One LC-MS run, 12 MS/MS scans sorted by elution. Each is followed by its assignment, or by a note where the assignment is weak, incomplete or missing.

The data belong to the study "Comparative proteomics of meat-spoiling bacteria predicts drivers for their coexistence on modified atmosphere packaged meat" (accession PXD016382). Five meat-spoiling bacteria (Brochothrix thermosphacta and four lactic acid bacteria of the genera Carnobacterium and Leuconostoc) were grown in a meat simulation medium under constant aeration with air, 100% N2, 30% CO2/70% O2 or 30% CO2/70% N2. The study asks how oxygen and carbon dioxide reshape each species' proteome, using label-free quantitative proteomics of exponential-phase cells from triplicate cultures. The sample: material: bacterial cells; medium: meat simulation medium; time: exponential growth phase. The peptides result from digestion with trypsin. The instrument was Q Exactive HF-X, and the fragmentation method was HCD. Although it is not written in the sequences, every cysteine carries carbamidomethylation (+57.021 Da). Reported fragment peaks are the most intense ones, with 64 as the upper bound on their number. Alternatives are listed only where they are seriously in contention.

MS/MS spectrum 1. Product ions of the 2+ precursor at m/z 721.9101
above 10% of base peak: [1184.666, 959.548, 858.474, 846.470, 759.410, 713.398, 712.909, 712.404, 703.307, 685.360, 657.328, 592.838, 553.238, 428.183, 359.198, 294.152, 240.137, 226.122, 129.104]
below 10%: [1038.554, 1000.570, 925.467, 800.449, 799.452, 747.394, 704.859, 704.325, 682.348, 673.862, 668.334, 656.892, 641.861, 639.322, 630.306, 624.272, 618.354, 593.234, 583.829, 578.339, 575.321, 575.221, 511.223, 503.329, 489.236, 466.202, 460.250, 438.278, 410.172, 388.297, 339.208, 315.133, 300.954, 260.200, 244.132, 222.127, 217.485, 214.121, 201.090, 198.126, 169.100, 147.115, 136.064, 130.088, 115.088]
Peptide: EKPQIVEDDKLK selected as M+1
Assignment confidence: firm, 99%
Modifications: none; Molecular formula: C63H108N16O22; Calculated monoisotopic mass: 1440.7824 Da; Matched intensity: 46%; Cleavages seen: 10 of 11; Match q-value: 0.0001
Peak labels:
y1 +K 147.115
y2 +L 260.200
y3 +K 388.297
y4 +D 503.329
y5 +D 618.354
y6 +E 747.394
y7 +V 846.470
y8 +I 959.548
y10 +PQ 1184.666
y10^2+ 592.838
y11^2+ +K 656.892
y1-H2O 129.104
y1-NH3 130.088
y10-H2O^2+ 583.829
b2-H2O 240.137
b5-H2O 578.339
b6-H2O^2+ 339.208
precursor-H2O^2+ 712.404
internal-PQIV 438.278
internal-PQIVED 682.348
precursor-H2O^2+ isotope 712.909

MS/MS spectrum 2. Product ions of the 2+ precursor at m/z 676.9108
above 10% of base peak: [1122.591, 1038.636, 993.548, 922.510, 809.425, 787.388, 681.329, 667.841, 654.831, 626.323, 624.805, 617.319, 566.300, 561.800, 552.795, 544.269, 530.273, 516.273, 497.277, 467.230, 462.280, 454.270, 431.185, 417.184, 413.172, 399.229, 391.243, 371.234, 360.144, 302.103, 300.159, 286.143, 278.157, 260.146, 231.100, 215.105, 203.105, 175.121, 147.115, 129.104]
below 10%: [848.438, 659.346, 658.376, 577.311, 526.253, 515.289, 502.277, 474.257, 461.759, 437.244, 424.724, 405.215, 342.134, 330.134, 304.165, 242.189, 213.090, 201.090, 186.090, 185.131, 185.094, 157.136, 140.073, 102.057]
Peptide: none found

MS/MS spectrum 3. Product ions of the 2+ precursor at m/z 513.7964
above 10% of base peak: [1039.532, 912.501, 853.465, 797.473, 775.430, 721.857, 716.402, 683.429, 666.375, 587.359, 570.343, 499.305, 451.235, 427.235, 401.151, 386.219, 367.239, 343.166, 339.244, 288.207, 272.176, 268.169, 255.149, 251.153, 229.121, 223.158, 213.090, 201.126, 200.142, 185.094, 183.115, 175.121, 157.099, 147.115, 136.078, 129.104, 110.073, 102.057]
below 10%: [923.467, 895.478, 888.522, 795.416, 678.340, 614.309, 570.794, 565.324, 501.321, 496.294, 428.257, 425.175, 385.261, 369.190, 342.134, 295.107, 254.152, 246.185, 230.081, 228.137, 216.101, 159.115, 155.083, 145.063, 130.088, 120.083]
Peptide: IDNIALNPR selected as M+1
Assignment confidence: firm, 99%
Modifications: none; Molecular formula: C44H76N14O14; Calculated monoisotopic mass: 1024.5665 Da; Matched intensity: 38%; Cleavages seen: 8 of 8; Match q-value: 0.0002
Peak labels:
y1 +R 175.121
y2 +P 272.176
y3 +N 386.219
y4 +L 499.305
y5 +A 570.343
y6 +I 683.429
y7 +N 797.473
y8 +D 912.501
b2 +ID 229.121
b3 +N 343.166
y2-NH3 255.149
y3-NH3 369.190
y8-NH3 895.478
a2 201.126

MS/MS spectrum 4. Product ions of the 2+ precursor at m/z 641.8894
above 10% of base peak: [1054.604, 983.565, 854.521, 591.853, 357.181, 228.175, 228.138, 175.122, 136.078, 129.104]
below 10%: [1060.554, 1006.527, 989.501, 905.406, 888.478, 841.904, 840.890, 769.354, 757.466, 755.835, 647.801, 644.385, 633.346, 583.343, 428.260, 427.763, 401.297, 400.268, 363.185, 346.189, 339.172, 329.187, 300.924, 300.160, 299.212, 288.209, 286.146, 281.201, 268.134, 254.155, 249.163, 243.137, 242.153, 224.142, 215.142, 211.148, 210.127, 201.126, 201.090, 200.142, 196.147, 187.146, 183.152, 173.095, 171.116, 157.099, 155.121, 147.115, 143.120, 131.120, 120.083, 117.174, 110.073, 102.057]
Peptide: VKAEPINELLR selected as M+1
Assignment confidence: firm, 99%
Modifications: none; Molecular formula: C57H100N16O17; Calculated monoisotopic mass: 1280.7452 Da; Matched intensity: 56%; Cleavages seen: 9 of 10; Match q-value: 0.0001
Peak labels:
y1 +R 175.122
y2 +L 288.209
y3 +L 401.297
y5 +NE 644.385
y6 +I 757.466
y7 +P 854.521
y7^2+ 427.763
y8 +E 983.565
y9 +A 1054.604
y10^2+ +K 591.853
b2 +VK 228.175
b3 +A 299.212
b4 +E 428.260
y10-NH3^2+ 583.343
b2-NH3 211.148
b3-H2O 281.201
b5-H2O^2+ 254.155
internal-AE-CO 173.095
internal-KA 200.142
internal-AE 201.090
internal-EL-CO 215.142
internal-IN 228.138
internal-EL 243.137
internal-KAE 329.187
internal-INE-H2O 339.172
internal-INE 357.181
imm. E 102.057

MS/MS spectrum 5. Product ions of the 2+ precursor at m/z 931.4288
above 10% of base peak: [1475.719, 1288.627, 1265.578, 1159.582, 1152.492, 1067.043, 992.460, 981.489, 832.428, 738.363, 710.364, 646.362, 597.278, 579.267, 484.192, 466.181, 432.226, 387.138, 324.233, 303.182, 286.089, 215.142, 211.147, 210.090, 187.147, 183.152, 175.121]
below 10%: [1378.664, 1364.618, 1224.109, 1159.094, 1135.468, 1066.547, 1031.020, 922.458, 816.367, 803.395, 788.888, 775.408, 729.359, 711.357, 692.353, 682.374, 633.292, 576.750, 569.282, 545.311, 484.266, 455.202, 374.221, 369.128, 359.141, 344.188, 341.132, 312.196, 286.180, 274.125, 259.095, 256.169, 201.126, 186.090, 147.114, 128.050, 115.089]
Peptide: N[Ammonia-loss]GMTPIICCGETLEQR
Assignment confidence: fair, 70%
Peak labels:
y1 +R 175.121
y2 +Q 303.182
y3 +E 432.226
y4 +L 545.311
y5 +T 646.362
y6 +E 775.408
y7 +G 832.428
y8 +C 992.460
y9 +C 1152.492
y9^2+ 576.750
y10 +I 1265.578
y10^2+ 633.292
y11 +I 1378.664
y12 +P 1475.719
y12^2+ 738.363
y13^2+ +T 788.888
b3 +N[Ammonia-loss]GM 286.089
b4 +T 387.138
b5 +P 484.192
b6 +I 597.278
b7 +I 710.364
y9-NH3 1135.468
y12-H2O^2+ 729.359
b4-H2O 369.128
b5-H2O 466.181
b6-H2O 579.267
b7-H2O 692.353
a4 359.141
a6 569.282
internal-PI-CO 183.152
internal-TL-CO 187.147
internal-PI 211.147
internal-TL 215.142
internal-IC 274.125
internal-TPI 312.196
internal-PII 324.233
internal-ETL 344.188
internal-PIIC 484.266

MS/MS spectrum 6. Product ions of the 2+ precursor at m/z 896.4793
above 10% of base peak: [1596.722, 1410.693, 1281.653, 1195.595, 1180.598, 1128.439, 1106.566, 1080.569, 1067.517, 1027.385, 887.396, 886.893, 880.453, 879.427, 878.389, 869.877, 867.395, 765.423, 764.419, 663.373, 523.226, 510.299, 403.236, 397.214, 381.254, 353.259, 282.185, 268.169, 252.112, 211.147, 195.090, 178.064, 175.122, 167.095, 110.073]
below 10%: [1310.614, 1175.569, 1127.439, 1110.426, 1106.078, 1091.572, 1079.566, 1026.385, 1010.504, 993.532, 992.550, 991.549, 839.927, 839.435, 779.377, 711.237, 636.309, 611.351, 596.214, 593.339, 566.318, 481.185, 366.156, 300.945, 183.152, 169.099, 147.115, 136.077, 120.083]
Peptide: LPAVETLGSTSVICTDK selected as M+1
Assignment confidence: firm, 99%
Modifications: only the fixed ones; Molecular formula: C76H131N19O28S; Calculated monoisotopic mass: 1789.9132 Da; Matched intensity: 20%; Cleavages seen: 11 of 16; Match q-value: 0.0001
Peak labels:
y1 +K 147.115
y4 +CTD 523.226
y5 +I 636.309
y9 1010.504
y10 +G 1067.517
y11 +L 1180.598
y12 +T 1281.653
y13 +E 1410.693
y16^2+ +PAV 839.435
b2 +LP 211.147
b3 +A 282.185
b4 +V 381.254
b5 +E 510.299
b6 +T 611.351
b6-H2O 593.339
a2 183.152
a4 353.259

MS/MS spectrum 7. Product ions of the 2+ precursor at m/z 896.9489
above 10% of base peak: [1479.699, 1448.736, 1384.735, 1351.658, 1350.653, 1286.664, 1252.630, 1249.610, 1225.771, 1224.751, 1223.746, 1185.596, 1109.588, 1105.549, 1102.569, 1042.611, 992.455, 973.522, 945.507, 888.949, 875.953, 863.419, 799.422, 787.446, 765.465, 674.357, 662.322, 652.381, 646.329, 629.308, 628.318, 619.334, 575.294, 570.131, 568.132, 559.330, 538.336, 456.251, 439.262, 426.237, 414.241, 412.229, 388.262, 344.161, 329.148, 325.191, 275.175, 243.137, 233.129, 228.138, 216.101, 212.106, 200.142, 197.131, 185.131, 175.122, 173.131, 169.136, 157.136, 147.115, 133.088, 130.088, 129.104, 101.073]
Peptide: ALEGATM[Oxidation]EWIDGNLGAK selected as M+1
Assignment confidence: firm, 99%
Modifications: oxidation on M7; Molecular formula: C77H122N20O27S; Calculated monoisotopic mass: 1790.8509 Da; Matched intensity: 36%; Cleavages seen: 11 of 16; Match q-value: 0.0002
Peak labels:
y1 +K 147.115
y3 +GA 275.175
y4 +L 388.262
y6 +GN 559.330
y7 +D 674.357
y8 +I 787.446
y9 +W 973.522
y10 +E 1102.569
y11 +M[Oxidation] 1249.610
y12 +T 1350.653
b2 +AL 185.131
y1-H2O 129.104
y1-NH3 130.088
y2-H2O 200.142
y12-CH4SO 1286.664
a2 157.136
y12 isotope 1351.658

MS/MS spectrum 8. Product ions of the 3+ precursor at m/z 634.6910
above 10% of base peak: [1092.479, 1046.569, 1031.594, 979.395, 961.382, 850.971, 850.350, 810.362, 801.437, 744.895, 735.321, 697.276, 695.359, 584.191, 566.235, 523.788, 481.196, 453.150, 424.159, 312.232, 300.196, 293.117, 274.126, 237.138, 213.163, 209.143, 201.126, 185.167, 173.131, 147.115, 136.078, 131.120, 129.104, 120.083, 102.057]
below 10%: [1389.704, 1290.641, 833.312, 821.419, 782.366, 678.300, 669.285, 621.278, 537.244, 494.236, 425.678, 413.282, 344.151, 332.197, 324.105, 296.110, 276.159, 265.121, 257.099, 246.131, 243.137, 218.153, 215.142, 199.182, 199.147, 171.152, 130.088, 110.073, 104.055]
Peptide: SIVLVVEDPKDVISMEK selected as M+1
Assignment confidence: firm, 99%
Modifications: none; Molecular formula: C84H145N19O28S; Calculated monoisotopic mass: 1900.0227 Da; Matched intensity: 43%; Cleavages seen: 10 of 16; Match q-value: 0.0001
Peak labels:
y1 +K 147.115
y2 +E 276.159
y4 +SM 494.236
y7 +DVI 821.419
y9 +PK 1046.569
y9^2+ 523.788
y11 +ED 1290.641
y12 +V 1389.704
y12^2+ 695.359
y13^2+ +V 744.895
y14^2+ +L 801.437
y15^2+ +V 850.971
b2 +SI 201.126
b3 +V 300.196
b4 +L 413.282
y1-H2O 129.104
y1-NH3 130.088
a2 173.131
internal-VLV 312.232
internal-VED 344.151
imm. E 102.057
imm. M 104.055

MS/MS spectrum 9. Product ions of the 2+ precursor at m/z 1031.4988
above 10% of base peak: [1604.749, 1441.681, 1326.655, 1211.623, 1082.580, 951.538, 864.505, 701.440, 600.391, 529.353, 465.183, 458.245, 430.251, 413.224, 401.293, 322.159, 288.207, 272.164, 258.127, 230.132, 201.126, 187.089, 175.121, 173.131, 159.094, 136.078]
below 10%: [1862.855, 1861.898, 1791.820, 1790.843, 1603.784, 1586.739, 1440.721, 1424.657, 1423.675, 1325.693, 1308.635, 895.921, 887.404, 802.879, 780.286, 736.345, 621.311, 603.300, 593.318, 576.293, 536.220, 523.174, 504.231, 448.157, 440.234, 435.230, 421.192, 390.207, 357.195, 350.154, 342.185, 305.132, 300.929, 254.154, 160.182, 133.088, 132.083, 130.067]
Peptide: TVAWYDN[Deamidated]EMSYTAQLIR
Assignment confidence: firm, 99%
Modifications: deamidation on N7; Molecular formula: C92H136N22O30S; Calculated monoisotopic mass: 2060.9513 Da; Matched intensity: 90%; Cleavages seen: 15 of 16; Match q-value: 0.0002
Peak labels:
y1 +R 175.121
y2 +I 288.207
y3 +L 401.293
y4 +Q 529.353
y5 +A 600.391
y6 +T 701.440
y7 +Y 864.505
y8 +S 951.538
y9 +M 1082.580
y10 +E 1211.623
y11 +N[Deamidated] 1326.655
y12 +D 1441.681
y13 +Y 1604.749
y13^2+ 802.879
y14 +W 1790.843
y14^2+ 895.921
b2 +TV 201.126
b3 +A 272.164
b4 +W 458.245
b5 +Y 621.311
b6 +D 736.345
y11-H2O 1308.635
y12-H2O 1423.675
y12-NH3 1424.657
y13-H2O 1586.739
y14-NH3^2+ 887.404
b3-H2O 254.154
b4-H2O 440.234
b5-H2O 603.300
a2 173.131
a4 430.251
a5 593.318
internal-AW-CO 230.132
internal-AW 258.127
internal-WY-CO 322.159
internal-WY 350.154
internal-VAW 357.195
internal-AWY 421.192
internal-WYD 465.183
internal-YDN[Deamidated]E 523.174
internal-AWYD 536.220
imm. Y 136.078
imm. W 159.094

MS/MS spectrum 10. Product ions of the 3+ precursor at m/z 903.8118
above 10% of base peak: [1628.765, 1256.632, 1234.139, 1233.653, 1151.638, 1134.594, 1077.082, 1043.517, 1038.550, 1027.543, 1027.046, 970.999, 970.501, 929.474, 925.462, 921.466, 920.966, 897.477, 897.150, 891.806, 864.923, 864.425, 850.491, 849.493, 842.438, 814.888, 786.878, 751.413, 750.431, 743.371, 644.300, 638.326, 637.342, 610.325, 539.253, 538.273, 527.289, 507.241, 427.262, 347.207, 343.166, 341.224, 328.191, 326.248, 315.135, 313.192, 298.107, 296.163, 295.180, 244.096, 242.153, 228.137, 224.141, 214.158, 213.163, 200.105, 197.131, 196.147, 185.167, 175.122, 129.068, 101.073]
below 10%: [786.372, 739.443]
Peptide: QIAQDVLVLVGGEENVNSVVHCATR selected as M+2
Assignment confidence: firm, 99%
Modifications: only the fixed ones; Molecular formula: C114H191N35O39S; Calculated monoisotopic mass: 2706.3759 Da; Matched intensity: 81%; Cleavages seen: 17 of 24; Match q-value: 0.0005
Peak labels:
y1 +R 175.122
y3 +AT 347.207
y4 +C 507.241
y5 +H 644.300
y6 +V 743.371
y7 +V 842.438
y8 +S 929.474
y9 +N 1043.517
y11 +NV 1256.632
y14^2+ +GEE 786.372
y15 +G 1628.765
y15^2+ 814.888
y16^2+ +V 864.425
y17^2+ +L 920.966
y18^2+ +V 970.501
y19^2+ +L 1027.046
y23^2+ 1233.653
b2 +QI 242.153
b3 +A 313.192
b2-H2O 224.141
b3-H2O 295.180
b3-NH3 296.163
b5-H2O 538.273
b5-NH3 539.253
b6-H2O 637.342
b6-NH3 638.326
b7-H2O 750.431
b7-NH3 751.413
b8-H2O 849.493
a1 101.073
a2 214.158
precursor-H2O^3+ 897.150
precursor-NH3^3+ 897.477
internal-VL-CO 185.167
internal-AQ 200.105
internal-VL 213.163
internal-QD 244.096
internal-AQD 315.135
internal-LVL 326.248
internal-DVL 328.191
internal-QDV 343.166
internal-DVLV 427.262
y14^2+ isotope 786.878
b8-H2O isotope 850.491
y16^2+ isotope 864.923
y17^2+ isotope 921.466
y18^2+ isotope 970.999
y19^2+ isotope 1027.543

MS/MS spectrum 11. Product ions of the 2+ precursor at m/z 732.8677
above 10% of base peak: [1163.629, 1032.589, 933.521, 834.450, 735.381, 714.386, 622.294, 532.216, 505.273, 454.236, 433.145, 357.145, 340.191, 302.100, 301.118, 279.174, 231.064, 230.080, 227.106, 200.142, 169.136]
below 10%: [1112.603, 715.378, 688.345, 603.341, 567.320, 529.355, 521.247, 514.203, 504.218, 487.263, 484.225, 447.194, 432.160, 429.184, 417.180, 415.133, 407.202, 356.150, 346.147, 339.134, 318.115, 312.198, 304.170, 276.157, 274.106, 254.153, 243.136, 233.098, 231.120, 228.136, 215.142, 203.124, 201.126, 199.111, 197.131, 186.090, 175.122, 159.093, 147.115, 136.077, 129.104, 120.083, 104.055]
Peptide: DN[Deamidated]AMVVVITNMEK
Assignment confidence: good, 95%
Modifications: deamidation on N2; Molecular formula: C61H105N15O22S2; Calculated monoisotopic mass: 1463.7000 Da; Matched intensity: 35%; Cleavages seen: 11 of 12; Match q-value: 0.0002
Peak labels:
y1 +K 147.115
y2 +E 276.157
y3 +M 407.202
y4 +N 521.247
y5 +T 622.294
y6 +I 735.381
y7 +V 834.450
y8 +V 933.521
y9 +V 1032.589
y10 +M 1163.629
b2 +DN[Deamidated] 231.064
b3 +A 302.100
b4 +M 433.145
b5 +V 532.216
y1-H2O 129.104
y4-NH3 504.218
b4-H2O 415.133
b5-H2O 514.203
a3 274.106
internal-N[Deamidated]AM 318.115
imm. M 104.055

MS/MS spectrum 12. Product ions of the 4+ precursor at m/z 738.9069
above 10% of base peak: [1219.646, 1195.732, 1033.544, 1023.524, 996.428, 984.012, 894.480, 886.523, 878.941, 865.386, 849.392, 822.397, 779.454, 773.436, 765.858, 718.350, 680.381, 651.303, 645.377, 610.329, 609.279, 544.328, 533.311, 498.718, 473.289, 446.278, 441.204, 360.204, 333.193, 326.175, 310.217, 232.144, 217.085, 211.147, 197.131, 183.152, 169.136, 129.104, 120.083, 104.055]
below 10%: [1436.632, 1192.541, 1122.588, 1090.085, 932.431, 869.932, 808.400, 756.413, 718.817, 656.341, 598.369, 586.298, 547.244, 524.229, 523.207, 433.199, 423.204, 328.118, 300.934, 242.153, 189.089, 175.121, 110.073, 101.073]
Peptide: IN[Deamidated]GQIGEDHTPETHLIPLVLQTALGQR selected as M+1
Assignment confidence: good, 90%
Modifications: deamidation on N2; Molecular formula: C129H211N37O42; Calculated monoisotopic mass: 2950.5512 Da; Matched intensity: 35%; Cleavages seen: 11 of 26
Peak labels:
y1 +R 175.121
y3 +GQ 360.204
y4 +L 473.289
y5 +A 544.328
y6 +T 645.377
y7 +Q 773.436
y8 +L 886.523
y11 +PLV 1195.732
y11^2+ 598.369
b14^2+ 765.858
b15^2+ +L 822.397
b16^2+ +I 878.941
b16^3+ 586.298
b18^2+ +PL 984.012
b18^3+ 656.341
b19^2+ +V 1033.544
b20^2+ +L 1090.085
y7-NH3 756.413
b16-H2O^2+ 869.932
internal-ALG 242.153
internal-PLV 310.217
imm. Q 101.073
imm. H 110.073